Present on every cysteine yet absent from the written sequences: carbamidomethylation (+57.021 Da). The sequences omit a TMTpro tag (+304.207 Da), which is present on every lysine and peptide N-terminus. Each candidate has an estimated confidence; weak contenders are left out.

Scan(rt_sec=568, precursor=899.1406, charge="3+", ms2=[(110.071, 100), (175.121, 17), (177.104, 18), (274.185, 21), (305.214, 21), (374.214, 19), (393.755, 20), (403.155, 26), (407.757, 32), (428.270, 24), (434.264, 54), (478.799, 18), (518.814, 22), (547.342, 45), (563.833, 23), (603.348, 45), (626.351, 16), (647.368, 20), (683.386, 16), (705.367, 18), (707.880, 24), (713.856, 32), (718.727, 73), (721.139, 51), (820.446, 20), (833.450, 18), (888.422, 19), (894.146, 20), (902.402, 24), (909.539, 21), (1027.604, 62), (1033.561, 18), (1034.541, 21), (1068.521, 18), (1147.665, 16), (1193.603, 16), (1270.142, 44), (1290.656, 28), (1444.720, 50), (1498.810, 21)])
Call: LEGPLAAAHSPGPCTVLYEGPVR (0.90)
Modified residues: only the fixed ones; Molecular formula: C114[13C]7H192N30[15N]2O35S; Monoisotopic mass: 2694.4124 Da; Intensity explained: 40%; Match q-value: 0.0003; Protein: Aspartate dehydrogenase domain-containing protein (ASPDH, A6ND91); Location: 159-181; Organism: Homo sapiens; Neutral mass: 2694.400 Da; Residues whose order the peaks leave open: L1-E2, G3-A8, H9-S10, P11-G12, T15-V16, L17-E19, G20-P21
Peak identities:
- y1, 175.12
- y2, 274.19
- y4, 428.27
- y7, 833.45
- y9, 1033.56
- y10, 1193.60
- y11, 1290.66
- y13, 1444.72
- b2, 547.34
- b8, 1027.60
- b10²⁺, 626.35
- y13-H2O²⁺, 713.86
- Imm-H, 110.07
- cleaved tag, 305.21

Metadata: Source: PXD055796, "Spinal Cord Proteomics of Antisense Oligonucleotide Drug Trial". Source species: Homo sapiens. Post-mortem spinal cord tissue from C9orf72 ALS patients treated with the antisense oligonucleotide BIIB078, untreated C9orf72 ALS cases and controls was profiled by global proteomics to assess target engagement and proteome changes. Samples were TMT-multiplexed in two batches, each fractionated offline by high-pH reversed-phase chromatography. Recorded for this sample: run type: fraction series; material: spinal cord tissue; extract: high-pH reversed-phase peptide fraction; fraction: 87. Proteolysis: trypsin. For these measurements the instrument was Orbitrap Astral and fragmentation was done by HCD.